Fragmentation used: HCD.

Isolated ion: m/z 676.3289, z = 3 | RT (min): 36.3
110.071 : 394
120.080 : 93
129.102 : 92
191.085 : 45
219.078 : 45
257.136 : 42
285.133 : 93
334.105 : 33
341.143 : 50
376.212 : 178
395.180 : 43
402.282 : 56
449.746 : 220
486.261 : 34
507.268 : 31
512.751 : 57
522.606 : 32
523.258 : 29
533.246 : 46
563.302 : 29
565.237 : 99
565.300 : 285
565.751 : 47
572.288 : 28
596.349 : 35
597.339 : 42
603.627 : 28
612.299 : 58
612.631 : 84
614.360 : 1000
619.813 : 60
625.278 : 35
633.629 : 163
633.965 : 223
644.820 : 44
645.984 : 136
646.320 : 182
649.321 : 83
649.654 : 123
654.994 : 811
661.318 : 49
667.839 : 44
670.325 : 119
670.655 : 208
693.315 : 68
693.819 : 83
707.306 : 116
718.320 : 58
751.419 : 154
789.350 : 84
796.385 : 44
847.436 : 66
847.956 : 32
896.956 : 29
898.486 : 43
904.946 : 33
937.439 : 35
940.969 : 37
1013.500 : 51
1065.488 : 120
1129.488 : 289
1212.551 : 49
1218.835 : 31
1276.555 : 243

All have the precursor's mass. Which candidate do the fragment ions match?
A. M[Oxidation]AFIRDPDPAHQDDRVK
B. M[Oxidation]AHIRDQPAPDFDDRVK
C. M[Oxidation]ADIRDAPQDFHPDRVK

Choice C, M[Oxidation]ADIRDAPQDFHPDRVK. Matched b and y fragment ions: 3 for A, 3 for B and 18 for C.

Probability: 99%
Annotated peaks: 110.071 is imm. H, 120.080 is imm. F, 129.102 is y1-H2O, 191.085 is a2, 219.078 is b2, 257.136 is int. FH-CO, 285.133 is int. FH, 334.105 is b3, 341.143 is int. PQD, 376.212 is y6^2, 395.180 is b7^2, 402.282 is y3, 449.746 is y7^2, 596.349 is y5-H2O, 597.339 is y5-NH3, 614.360 is y5, 619.813 is y10^2, 646.320 is y11-H2O^2, 654.994 is precursor-CH4SO^3, 670.325 is precursor-H2O^3, 670.655 is precursor-NH3^3, 707.306 is b12^2, 718.320 is b6, 751.419 is y6, 789.350 is b7, 847.436 is y14^2, 898.486 is y7, 904.946 is y15^2, 1013.500 is y8, 1065.488 is b10-CH4SO, 1129.488 is b10, 1212.551 is b11-CH4SO, 1276.555 is b11